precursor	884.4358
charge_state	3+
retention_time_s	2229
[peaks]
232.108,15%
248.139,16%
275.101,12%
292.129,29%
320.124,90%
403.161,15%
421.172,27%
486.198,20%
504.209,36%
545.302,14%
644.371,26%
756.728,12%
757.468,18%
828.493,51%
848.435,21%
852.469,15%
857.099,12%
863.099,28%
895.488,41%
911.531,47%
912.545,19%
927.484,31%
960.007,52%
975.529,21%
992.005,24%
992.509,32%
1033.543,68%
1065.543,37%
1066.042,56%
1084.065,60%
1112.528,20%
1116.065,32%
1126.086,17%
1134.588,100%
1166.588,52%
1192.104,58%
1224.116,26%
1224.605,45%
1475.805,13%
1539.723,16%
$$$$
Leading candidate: (cam)-FDTTFESARPTQTHM(ox)ALVQLER
Confidence in the match: 0.70
Close rivals: nothing close
Assignments:
ion	m/z
a2	292.129
b2	320.124
b3-H2O	403.161
b3	421.172
b4-H2O	504.209
y4	545.302
y5	644.371
y7	828.493
prec-CH4SO³⁺	863.099
y16-CH4SO²⁺	895.488
y8-CH4SO	911.531
y16²⁺	927.484
y17-CH4SO²⁺	960.007
y8	975.529
y17²⁺	992.005
y17²⁺ isotope	992.509
y18-CH4SO²⁺	1033.543
y18²⁺	1065.543
y18²⁺ isotope	1066.042
y19-CH4SO²⁺	1084.065
y19²⁺	1116.065
y20-CH4SO²⁺	1134.588
y20²⁺	1166.588
y13-CH4SO	1475.805

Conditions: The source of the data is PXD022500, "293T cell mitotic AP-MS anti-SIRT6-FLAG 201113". Organism(s): Homo sapiens. Conditions of this sample: strain: HEK293T; material: cells; treatment: paclitaxel (mitotic arrest); time: mitosis; medium: DMEM with 10% fetal bovine serum; extract: anti-FLAG immunoprecipitation, in-gel digest. Protease for the digest: trypsin. These are HCD spectra acquired on Q Exactive HF.